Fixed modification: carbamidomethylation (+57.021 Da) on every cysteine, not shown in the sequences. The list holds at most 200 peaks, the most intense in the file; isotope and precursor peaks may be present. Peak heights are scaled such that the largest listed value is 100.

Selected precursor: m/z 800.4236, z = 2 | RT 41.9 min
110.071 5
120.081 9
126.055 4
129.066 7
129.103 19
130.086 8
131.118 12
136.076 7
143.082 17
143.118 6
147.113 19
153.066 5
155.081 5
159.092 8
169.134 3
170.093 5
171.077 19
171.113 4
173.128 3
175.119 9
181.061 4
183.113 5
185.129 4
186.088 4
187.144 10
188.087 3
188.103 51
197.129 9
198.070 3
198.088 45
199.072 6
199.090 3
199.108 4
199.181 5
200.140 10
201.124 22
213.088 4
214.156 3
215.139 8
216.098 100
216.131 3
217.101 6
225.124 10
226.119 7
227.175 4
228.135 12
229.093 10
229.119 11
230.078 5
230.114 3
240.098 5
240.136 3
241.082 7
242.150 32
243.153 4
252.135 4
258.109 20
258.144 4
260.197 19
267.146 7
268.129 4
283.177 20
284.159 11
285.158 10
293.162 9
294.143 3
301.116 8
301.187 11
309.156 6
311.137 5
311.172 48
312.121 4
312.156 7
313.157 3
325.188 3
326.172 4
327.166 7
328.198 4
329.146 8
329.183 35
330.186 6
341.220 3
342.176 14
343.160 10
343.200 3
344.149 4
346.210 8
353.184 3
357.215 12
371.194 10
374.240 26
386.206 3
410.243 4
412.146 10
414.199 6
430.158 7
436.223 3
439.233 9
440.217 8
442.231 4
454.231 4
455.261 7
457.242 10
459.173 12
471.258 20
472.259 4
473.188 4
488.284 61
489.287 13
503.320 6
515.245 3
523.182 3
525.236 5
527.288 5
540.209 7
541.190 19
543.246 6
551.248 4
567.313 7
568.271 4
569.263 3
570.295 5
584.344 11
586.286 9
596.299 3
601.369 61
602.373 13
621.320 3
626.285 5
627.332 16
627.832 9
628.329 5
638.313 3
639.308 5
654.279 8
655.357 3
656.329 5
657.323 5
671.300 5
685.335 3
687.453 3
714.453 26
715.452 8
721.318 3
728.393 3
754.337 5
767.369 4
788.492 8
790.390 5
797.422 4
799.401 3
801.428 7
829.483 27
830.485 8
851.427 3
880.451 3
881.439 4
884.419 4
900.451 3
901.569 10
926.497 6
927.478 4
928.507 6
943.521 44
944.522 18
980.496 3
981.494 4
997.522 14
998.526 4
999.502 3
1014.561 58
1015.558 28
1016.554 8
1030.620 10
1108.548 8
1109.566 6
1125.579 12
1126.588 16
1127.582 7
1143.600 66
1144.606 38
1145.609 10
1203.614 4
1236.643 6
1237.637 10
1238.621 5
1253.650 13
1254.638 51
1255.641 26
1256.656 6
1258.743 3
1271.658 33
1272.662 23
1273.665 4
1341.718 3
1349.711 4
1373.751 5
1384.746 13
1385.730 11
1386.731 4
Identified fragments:
- 147.11: y1 +K
- 260.20: y2 +L
- 374.24: y3 +N
- 488.28: y4 +N
- 601.37: y5 +L
- 714.45: y6 +I
- 829.48: y7 +D
- 943.52: y8 +N
- 1014.56: y9 +A
- 1143.60: y10 +E
- 1271.66: y11 +Q
- 1384.75: y12 +L
- 216.10: b2 +NT
- 329.18: b3 +L
- 457.24: b4 +Q
- 586.29: b5 +E
- 657.32: b6 +A
- 129.10: y1-18
- 130.09: y1-17
- 357.22: y3-17
- 471.26: y4-17
- 584.34: y5-17
- 926.50: y8-17
- 1253.65: y11-18
- 1254.64: y11-17
- 627.33: y11-18^2
- 198.09: b2-18
- 199.07: b2-17
- 311.17: b3-18
- 312.16: b3-17
- 439.23: b4-18
- 440.22: b4-17
- 568.27: b5-18
- 569.26: b5-17
- 639.31: b6-18
- 754.34: b7-17
- 188.10: a2
- 301.19: a3
- 186.09: internal AN
- 187.14: internal TL-28
- 197.13: internal TL-18
- 199.18: internal IL-28
- 200.14: internal LN-28
- 201.12: internal DI-28
- 214.16: internal LQ-28
- 215.14: internal TL
- 227.18: internal IL
- 228.14: internal LN
- 229.09: internal NN
- 229.12: internal DI
- 230.08: internal ND
- 230.11: internal QE-28
- 240.10: internal QE-18
- 242.15: internal LQ
- 258.11: internal QE
- 301.12: internal AND
- 311.14: internal QEA-18
- 325.19: internal TLQ-18
- 329.15: internal QEA
- 341.22: internal ILN
- 342.18: internal LNN
- 343.16: internal NDI
- 343.20: internal TLQ
- 353.18: internal LQE-18
- 371.19: internal LQE
- 414.20: internal ANDI
- 430.16: internal EAND
- 442.23: internal LQEA
- 455.26: internal ILNN
- 199.09: b2-18+i
- 217.10: b2+i
- 243.15: internal LQ+i
- 313.16: b3-17+i
- 330.19: b3+i
- 472.26: y4-17+i
- 489.29: y4+i
- 602.37: y5+i
- 627.83: y11-18^2+i
- 628.33: y11-18^2+2i
- 715.45: y6+i
- 830.49: y7+i
- 944.52: y8+i
- 1015.56: y9+i
- 1016.55: y9+2i
- 1144.61: y10+i
- 1145.61: y10+2i
- 1255.64: y11-17+i
- 1272.66: y11+i
- 1273.67: y11+2i
What it could be:
  NTLQEANDILNNLK (prob. 99%)
Modifications: none | Chemical formula: C67H114N20O25 | Monoisotopic mass: 1598.8264 Da | Explained intensity: 69% | Cleavages seen: 12 of 13 | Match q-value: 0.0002 | Measured neutral mass: 1598.833 Da

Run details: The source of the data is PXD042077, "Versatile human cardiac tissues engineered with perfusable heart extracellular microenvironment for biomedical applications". The sample under study is from Sus scrofa domesticus. Porcine hearts decellularized and processed to ECM hydrogel; bottom-up proteomics digestion; LC-MS/MS on Q Exactive HF. Experimental condition: material: decellularized heart extracellular matrix hydrogel. For digestion, trypsin was used. The spectra come from Q Exactive HF, and fragmentation was by HCD.